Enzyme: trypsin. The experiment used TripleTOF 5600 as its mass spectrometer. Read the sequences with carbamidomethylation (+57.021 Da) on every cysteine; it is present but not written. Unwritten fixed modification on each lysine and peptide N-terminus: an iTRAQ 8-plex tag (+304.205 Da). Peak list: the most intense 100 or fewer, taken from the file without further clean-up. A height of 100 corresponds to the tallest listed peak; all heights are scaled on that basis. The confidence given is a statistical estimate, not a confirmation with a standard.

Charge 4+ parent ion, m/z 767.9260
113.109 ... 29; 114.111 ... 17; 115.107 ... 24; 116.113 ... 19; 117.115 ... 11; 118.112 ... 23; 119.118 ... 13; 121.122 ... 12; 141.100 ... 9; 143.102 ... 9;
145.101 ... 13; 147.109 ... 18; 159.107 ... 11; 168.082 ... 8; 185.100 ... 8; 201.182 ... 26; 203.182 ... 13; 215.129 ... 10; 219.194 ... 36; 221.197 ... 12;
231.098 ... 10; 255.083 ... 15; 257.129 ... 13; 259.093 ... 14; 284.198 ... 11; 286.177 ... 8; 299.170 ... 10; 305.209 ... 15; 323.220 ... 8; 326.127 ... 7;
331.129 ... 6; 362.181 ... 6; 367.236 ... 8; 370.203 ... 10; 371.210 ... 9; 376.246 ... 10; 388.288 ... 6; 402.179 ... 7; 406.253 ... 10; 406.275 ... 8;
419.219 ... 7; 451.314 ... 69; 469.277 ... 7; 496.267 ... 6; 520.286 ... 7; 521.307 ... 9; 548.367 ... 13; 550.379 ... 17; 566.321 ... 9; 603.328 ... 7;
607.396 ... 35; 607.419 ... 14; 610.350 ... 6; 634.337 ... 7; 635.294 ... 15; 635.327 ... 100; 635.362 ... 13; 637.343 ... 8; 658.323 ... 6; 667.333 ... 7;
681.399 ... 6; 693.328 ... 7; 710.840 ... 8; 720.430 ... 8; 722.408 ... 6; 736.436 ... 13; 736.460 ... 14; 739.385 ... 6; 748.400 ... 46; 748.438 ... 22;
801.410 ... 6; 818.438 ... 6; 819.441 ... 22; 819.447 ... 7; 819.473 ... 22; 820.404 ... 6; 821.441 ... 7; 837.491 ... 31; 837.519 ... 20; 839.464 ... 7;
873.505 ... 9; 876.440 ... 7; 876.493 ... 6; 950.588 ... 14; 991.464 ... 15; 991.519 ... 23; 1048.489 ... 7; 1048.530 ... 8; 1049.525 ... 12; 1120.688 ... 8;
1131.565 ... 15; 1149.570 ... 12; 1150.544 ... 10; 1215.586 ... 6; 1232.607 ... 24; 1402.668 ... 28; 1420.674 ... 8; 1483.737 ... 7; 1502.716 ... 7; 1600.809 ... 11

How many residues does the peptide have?
25 residues long.

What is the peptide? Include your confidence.
TNDLAGDGTTTSVVLAQGLITEGVK (99%)

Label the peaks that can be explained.
635.327: b3
451.314: y1
748.400: b4
837.491: y5
113.109: reporter
115.107: reporter
1232.607: b10-18
991.519: b7
118.112: reporter
819.473: y5-18
116.113: reporter
550.379: y2
114.111: reporter
1131.565: b9-18
736.460: y4
607.419: y3
950.588: y6
119.118: reporter
121.122: reporter
1149.570: b9
284.198: int(VLA)
117.115: reporter
299.170: int(QGL)
406.253: b1
286.177: int(SVV)
1420.674: b12-18
1120.688: y8
1048.530: b8
819.447: b5